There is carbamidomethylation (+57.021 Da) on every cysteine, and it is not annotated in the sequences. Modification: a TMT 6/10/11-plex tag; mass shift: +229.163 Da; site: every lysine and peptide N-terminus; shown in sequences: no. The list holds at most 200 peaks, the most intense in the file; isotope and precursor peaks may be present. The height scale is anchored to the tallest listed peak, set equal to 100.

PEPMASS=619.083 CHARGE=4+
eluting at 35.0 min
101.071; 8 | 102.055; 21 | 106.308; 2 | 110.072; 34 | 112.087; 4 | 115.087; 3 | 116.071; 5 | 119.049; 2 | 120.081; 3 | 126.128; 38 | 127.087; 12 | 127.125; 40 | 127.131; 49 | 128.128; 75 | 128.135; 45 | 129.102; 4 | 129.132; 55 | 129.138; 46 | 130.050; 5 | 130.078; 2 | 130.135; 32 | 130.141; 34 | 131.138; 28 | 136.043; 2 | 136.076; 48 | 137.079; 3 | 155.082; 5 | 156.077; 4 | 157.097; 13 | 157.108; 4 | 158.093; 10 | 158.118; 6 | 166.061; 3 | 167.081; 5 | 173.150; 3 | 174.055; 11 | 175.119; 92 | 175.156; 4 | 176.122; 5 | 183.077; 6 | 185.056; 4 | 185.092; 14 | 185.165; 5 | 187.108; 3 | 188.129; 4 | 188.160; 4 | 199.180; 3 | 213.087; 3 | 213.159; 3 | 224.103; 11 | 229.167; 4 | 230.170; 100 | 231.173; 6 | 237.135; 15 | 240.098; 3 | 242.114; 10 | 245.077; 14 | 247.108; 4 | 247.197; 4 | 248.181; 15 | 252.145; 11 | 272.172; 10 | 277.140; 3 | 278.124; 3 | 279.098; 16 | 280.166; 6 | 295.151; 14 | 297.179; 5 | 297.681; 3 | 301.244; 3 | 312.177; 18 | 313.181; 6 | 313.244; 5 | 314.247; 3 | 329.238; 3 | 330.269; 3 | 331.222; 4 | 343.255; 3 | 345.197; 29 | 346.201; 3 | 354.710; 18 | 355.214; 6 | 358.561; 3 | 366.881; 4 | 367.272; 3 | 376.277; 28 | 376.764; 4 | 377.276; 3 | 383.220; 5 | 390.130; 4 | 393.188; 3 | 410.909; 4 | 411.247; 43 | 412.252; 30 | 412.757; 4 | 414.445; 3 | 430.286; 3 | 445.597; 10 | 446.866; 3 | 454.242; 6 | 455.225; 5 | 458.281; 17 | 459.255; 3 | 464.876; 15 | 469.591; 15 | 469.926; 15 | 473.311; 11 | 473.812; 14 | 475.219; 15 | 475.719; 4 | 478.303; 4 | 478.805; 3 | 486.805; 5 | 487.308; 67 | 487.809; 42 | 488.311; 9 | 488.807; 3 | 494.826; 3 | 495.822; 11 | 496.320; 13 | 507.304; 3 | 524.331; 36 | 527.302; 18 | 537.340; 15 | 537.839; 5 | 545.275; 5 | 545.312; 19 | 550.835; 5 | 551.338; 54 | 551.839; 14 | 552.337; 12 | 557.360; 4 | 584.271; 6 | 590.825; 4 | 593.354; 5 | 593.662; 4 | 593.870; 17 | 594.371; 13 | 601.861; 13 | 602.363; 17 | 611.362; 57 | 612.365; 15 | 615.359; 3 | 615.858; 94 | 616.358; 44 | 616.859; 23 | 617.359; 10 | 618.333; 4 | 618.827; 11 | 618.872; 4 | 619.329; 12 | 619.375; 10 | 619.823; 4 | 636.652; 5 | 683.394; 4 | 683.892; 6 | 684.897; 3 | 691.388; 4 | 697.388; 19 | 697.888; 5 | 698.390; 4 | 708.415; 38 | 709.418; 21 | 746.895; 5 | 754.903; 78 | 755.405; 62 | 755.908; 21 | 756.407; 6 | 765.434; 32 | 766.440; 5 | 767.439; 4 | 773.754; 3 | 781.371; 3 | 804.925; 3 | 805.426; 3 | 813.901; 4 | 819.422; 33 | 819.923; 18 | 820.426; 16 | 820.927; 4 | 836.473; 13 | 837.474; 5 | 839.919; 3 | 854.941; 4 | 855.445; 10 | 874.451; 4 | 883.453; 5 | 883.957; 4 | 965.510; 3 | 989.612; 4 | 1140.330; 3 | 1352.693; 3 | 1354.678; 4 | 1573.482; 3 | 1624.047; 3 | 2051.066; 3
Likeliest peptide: WISKQEYDEAGPSIVHR
ID confidence: probable
Also possible: none in contention
Monoisotopic mass: 2472.3167 Da
Matched intensity: 72%
Bond coverage: 13 of 16
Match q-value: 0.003
Measured neutral mass: 2472.303 Da
Termini: one end was not made by the enzyme
Order taken from the database: W1-K4
Fragment assignments:
m/z 101.07: imm. Q
m/z 102.06: imm. E
m/z 110.07: imm. H
m/z 112.09: imm. R-17
m/z 126.13: reporter ion
m/z 127.09: GP-28 internal
m/z 127.13: reporter ion
m/z 127.13: reporter ion
m/z 128.13: reporter ion
m/z 128.14: reporter ion
m/z 129.13: reporter ion
m/z 129.14: reporter ion
m/z 130.14: reporter ion
m/z 130.14: reporter ion
m/z 131.14: reporter ion
m/z 136.08: imm. Y
m/z 137.08: imm. Y isotope
m/z 155.08: GP internal
m/z 157.10: PS-28 internal
m/z 157.11: y1-18
m/z 158.09: y1-17
m/z 167.08: PS-18 internal
m/z 175.12: y1
m/z 176.12: y1 isotope
m/z 185.09: PS internal
m/z 185.17: IV-28 internal
m/z 213.16: IV internal
m/z 224.10: GPS-18 internal
m/z 230.17: tag ion
m/z 231.17: tag ion isotope
m/z 237.14: VH internal
m/z 242.11: GPS internal
m/z 245.08: DE internal
m/z 279.10: YD internal
m/z 295.15: y2-17
m/z 297.18: y5-18^2+
m/z 297.68: y5-18^2+ isotope
m/z 312.18: y2
m/z 313.18: y2 isotope
m/z 354.71: y6^2+
m/z 355.21: y6^2+ isotope
m/z 383.22: y7^2+
m/z 411.25: y3
m/z 478.30: b4-18^2+
m/z 478.81: b4-18^2+ isotope
m/z 487.31: b4^2+
m/z 487.81: b4^2+ isotope
m/z 488.31: b4^2+ 2nd isotope
m/z 507.30: y4-17
m/z 524.33: y4
m/z 551.34: b5^2+
m/z 551.84: b5^2+ isotope
m/z 552.34: b5^2+ 2nd isotope
m/z 593.35: y5-18
m/z 611.36: y5
m/z 612.37: y5 isotope
m/z 615.86: b6^2+
m/z 616.36: b6^2+ isotope
m/z 616.86: b6^2+ 2nd isotope
m/z 617.36: b6^2+ 3rd isotope
m/z 691.39: y6-17
m/z 697.39: b7^2+
m/z 697.89: b7^2+ isotope
m/z 698.39: b7^2+ 2nd isotope
m/z 708.42: y6
m/z 709.42: y6 isotope
m/z 754.90: b8^2+
m/z 755.41: b8^2+ isotope
m/z 755.91: b8^2+ 2nd isotope
m/z 756.41: b8^2+ 3rd isotope
m/z 765.43: y7
m/z 766.44: y7 isotope
m/z 767.44: y7 2nd isotope
m/z 819.42: b9^2+
m/z 819.92: b9^2+ isotope
m/z 820.43: b9^2+ 2nd isotope
m/z 820.93: b9^2+ 3rd isotope
m/z 836.47: y8
m/z 837.47: y8 isotope
m/z 854.94: b10^2+
m/z 874.45: b11-18^2+
m/z 883.45: b11^2+
m/z 883.96: b11^2+ isotope
m/z 965.51: y9

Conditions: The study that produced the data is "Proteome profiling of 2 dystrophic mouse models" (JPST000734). organism=Mus musculus. Recorded for this sample: strain: C57BL/6 background; material: tibialis anterior muscle; health: mixed: healthy and Duchenne muscular dystrophy models; multiplexed genotypes: wild type, mdx, mdx52 (3 mice each); fraction: IEF fraction 72. Proteolytic enzyme: trypsin. Tandem mass spectra were obtained on Q Exactive by means of HCD fragmentation.